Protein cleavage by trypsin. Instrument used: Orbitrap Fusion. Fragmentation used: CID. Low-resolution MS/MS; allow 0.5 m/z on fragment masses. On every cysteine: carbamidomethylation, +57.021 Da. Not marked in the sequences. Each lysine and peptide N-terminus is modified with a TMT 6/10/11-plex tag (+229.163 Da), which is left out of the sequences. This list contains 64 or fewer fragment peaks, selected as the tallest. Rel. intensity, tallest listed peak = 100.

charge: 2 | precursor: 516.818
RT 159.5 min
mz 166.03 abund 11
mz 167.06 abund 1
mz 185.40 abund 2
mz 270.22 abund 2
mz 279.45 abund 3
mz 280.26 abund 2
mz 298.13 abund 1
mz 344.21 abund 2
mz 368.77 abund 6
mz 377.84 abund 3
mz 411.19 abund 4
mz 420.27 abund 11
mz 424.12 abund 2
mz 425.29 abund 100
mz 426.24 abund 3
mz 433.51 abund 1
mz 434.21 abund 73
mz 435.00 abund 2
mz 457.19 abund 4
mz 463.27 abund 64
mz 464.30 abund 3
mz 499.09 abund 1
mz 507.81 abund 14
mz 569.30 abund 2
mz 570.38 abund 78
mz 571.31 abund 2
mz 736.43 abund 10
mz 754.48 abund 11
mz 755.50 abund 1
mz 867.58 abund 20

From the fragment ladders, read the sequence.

The precursor is at m/z 516.818, its charge is 2+, and its neutral mass is 1031.621 Da.

b series, read from the N-terminus, starting from a proton (1.007):
b1 344.21: +343.20 = N with the terminal +229.16
b2 457.19: +112.98 = L/I
b3 570.38: +113.19 = L/I
b5 754.48: +184.10 = a gap that could be A + L/I, or P + S
b6 867.58: +113.10 = L/I
From the last b ion to the whole peptide (MH+ - H2O): 147.04 = F

The steps fix NLL[gap 184.10]LF, where a mass stands for residues that they leave open. Mass does not tell L from I, so L stands for either.

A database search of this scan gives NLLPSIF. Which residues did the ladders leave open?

184.10 = PS (calculated 184.085)
The peptide's calculated mass is 1031.622 Da.

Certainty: 98%
Explained peaks:
166.03 → y1
463.27 → y4
344.21 → b1
457.19 → b2
570.38 → b3
754.48 → b5
867.58 → b6
736.43 → b5-H2O
507.81 → p-H2O^2+
464.30 → y4 isotope
571.31 → b3 isotope
755.50 → b5 isotope